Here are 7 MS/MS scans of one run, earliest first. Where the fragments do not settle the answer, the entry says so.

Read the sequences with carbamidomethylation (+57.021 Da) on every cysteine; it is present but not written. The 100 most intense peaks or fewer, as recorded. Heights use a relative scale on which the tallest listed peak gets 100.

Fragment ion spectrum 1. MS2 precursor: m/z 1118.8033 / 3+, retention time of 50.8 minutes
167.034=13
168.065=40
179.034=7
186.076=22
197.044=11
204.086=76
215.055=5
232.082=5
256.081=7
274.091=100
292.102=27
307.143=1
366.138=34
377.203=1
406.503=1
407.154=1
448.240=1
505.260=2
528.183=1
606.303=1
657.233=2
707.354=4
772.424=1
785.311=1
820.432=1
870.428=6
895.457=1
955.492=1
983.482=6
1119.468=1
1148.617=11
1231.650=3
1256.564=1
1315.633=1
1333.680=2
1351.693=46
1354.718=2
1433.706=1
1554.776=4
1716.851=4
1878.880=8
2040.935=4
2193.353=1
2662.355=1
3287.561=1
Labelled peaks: 505.260 -> y5; 707.354 -> y7; 168.065 -> ox HexNAc-2H2O; 186.076 -> ox HexNAc-H2O; 204.086 -> ox HexNAc; 274.091 -> ox NeuAc-H2O; 292.102 -> ox NeuAc; 366.138 -> ox HexHexNAc; 657.233 -> ox HexHexNAcNeuAc; 1148.617 -> Y0; 1351.693 -> Y1; 1554.776 -> Y2; 1716.851 -> Y3; 1878.880 -> Y4; 2040.935 -> Y5
Putative peptide: ITN[Glycan:HexNAc4Hex5NeuAc2]LTTGATEK via the M+1 peak (0.90)
Formula: C132H221N19O80 | Share of listed intensity explained: 82% | Taxon: Salmo salar | Order not shown by the fragments: I1-L4, G7-K11

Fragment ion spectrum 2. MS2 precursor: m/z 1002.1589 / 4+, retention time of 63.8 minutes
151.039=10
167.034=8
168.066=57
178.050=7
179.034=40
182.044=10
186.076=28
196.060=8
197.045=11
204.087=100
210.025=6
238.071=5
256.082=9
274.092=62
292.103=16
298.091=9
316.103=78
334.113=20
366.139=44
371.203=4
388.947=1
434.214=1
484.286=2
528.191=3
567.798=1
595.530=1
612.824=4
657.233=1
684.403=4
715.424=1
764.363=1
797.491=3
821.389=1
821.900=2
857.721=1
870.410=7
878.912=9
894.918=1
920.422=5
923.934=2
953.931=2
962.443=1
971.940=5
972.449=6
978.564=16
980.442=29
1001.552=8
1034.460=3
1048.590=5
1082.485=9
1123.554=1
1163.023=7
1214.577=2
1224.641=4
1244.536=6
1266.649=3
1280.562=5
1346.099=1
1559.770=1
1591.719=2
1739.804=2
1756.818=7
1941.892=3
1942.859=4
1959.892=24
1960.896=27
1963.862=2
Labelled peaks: 371.203 -> y3; 484.286 -> y4; 684.403 -> y6; 797.491 -> y7; 1048.590 -> y10; 1266.649 -> y12; 764.363 -> y14^2; 821.389 -> y15^2; 168.066 -> ox HexNAc-2H2O; 186.076 -> ox HexNAc-H2O; 204.087 -> ox HexNAc; 274.092 -> ox NeuAc-H2O; 292.103 -> ox NeuAc; 366.139 -> ox HexHexNAc; 528.191 -> ox Hex2HexNAc; 657.233 -> ox HexHexNAcNeuAc; 878.912 -> Y0^2; 980.442 -> Y1^2; 1163.023 -> Y3^2; 1756.818 -> Y0; 1959.892 -> Y1; 1960.896 -> Y1 isotope
Putative peptide: DNCTSMGGHLSILHSK, glycosylated (about 2247 Da of glycan, composition uncertain), taking the precursor as the M+2 isotope peak (0.90)

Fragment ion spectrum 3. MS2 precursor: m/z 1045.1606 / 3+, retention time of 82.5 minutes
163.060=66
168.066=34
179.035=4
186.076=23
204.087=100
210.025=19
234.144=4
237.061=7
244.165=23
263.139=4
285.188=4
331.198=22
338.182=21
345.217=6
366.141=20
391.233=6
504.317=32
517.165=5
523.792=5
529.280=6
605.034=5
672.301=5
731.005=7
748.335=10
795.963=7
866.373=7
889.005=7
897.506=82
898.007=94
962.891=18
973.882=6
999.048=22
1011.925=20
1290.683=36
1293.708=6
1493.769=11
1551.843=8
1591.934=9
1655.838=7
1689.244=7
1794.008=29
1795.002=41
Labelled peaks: 244.165 -> y2; 345.217 -> y3; 391.233 -> b3; 504.317 -> b4; 168.066 -> ox HexNAc-2H2O; 186.076 -> ox HexNAc-H2O; 204.087 -> ox HexNAc; 366.141 -> ox HexHexNAc; 795.963 -> Y0^2; 897.506 -> Y1^2; 999.048 -> Y2^2; 1794.008 -> Y1; 263.139 -> internal YV; 529.280 -> internal PAFNV; 898.007 -> Y1^2 isotope; 1795.002 -> Y1 isotope
Putative peptide: KYVLPAFN[Glycan:HexNAc2Hex7]VTLTPK via the M+2 peak (0.90)
Formula: C135H219N19O64 | Share of listed intensity explained: 62% | Taxon: Salmo salar | Order not shown by the fragments: K1-V3, P5-L11, P13-K14

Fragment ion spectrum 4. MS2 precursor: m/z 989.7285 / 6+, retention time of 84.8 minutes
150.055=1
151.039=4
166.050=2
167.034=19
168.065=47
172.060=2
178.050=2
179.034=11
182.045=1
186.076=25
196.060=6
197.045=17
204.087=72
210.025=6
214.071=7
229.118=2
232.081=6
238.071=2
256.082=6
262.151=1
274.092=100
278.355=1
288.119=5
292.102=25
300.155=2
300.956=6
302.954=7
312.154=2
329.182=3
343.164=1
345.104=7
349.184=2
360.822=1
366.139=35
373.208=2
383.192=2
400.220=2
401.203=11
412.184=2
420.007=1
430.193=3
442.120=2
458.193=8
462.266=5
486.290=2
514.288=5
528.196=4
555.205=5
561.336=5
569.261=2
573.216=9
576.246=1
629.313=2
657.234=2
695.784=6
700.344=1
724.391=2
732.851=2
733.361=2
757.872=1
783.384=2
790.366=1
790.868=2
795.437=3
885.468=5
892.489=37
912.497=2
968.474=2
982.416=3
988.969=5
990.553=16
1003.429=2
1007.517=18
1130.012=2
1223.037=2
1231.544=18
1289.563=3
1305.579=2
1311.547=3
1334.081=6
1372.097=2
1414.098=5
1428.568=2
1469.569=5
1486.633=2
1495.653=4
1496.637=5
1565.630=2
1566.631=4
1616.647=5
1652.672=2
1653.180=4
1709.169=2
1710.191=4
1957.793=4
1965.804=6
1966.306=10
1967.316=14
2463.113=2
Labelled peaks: none made
Putative peptide: unknown

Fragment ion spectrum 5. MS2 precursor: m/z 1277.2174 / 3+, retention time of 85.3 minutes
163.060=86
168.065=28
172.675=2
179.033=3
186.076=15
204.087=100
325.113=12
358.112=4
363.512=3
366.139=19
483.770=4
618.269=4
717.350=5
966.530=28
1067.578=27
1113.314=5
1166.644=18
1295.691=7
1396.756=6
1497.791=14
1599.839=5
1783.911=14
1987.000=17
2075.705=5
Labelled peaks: 966.530 -> y8; 483.770 -> y8^2; 1067.578 -> y9; 1166.644 -> y10; 1295.691 -> y11; 1396.756 -> y12; 1497.791 -> y13; 618.269 -> b6; 717.350 -> b7; 168.065 -> ox HexNAc-2H2O; 186.076 -> ox HexNAc-H2O; 204.087 -> ox HexNAc; 366.139 -> ox HexHexNAc; 1783.911 -> Y0; 1987.000 -> Y1
Putative peptide: NATTTEVTPEFYAVLK, glycosylated (about 2044 Da of glycan, composition uncertain), taking the precursor as the M+2 isotope peak (0.90)

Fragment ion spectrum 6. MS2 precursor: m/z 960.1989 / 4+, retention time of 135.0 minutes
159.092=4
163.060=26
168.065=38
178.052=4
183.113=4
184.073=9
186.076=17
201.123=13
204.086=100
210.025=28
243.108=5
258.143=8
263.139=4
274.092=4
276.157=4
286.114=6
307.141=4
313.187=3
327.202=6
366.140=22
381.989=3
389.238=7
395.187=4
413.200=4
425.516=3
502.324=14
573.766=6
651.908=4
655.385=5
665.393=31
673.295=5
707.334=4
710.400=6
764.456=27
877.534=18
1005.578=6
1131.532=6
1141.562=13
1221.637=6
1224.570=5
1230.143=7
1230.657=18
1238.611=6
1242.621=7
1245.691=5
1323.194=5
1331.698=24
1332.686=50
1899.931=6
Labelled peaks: 276.157 -> y2; 389.238 -> y3; 502.324 -> y4; 665.393 -> y5; 764.456 -> y6; 877.534 -> y7; 327.202 -> b3; 710.400 -> b6; 258.143 -> y2-H2O; 168.065 -> ox HexNAc-2H2O; 186.076 -> ox HexNAc-H2O; 204.086 -> ox HexNAc; 366.140 -> ox HexHexNAc; 1230.143 -> Y0^2; 1331.698 -> Y1^2; 183.113 -> internal IS-H2O; 201.123 -> internal IS; 263.139 -> internal VY; 313.187 -> internal NVV; 413.200 -> internal PISD
Putative peptide: INVVHFN[Glycan:HexNAc2Hex6]NTPISDMLVYLLEK (0.90)
Formula: C165H265N29O72S | Mass error: -0.6 ppm | Share of listed intensity explained: 58% | Order not shown by the fragments: I1-V3, V4-F6, N7-M14, E20-K21

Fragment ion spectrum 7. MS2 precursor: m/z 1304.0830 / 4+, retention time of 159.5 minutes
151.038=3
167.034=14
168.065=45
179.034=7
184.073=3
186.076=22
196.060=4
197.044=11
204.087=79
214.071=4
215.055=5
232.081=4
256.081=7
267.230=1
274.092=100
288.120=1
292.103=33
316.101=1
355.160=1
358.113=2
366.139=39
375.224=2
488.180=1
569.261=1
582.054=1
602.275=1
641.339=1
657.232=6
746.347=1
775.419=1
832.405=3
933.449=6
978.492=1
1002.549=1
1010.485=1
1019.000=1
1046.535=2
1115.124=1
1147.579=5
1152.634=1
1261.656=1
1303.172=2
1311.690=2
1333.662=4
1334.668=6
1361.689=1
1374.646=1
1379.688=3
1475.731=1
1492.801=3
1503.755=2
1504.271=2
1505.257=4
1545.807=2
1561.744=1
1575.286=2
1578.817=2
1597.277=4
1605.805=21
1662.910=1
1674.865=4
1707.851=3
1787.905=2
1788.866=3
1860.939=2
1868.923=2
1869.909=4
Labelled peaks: none made
Putative peptide: no reliable match

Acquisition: Taxon: Salmo salar. Plasma diluted to 40 µg protein, in-solution trypsin digestion, ZipTip C18 cleanup; nanoLC on 50 cm Acclaim PepMap C18 coupled to Q Exactive, DDA top-10 HCD, label-free MS1 quantification with MaxQuant. Recorded for this sample: material: blood plasma. Protease for the digest: trypsin. The mass spectrometer used for acquisition was Q Exactive.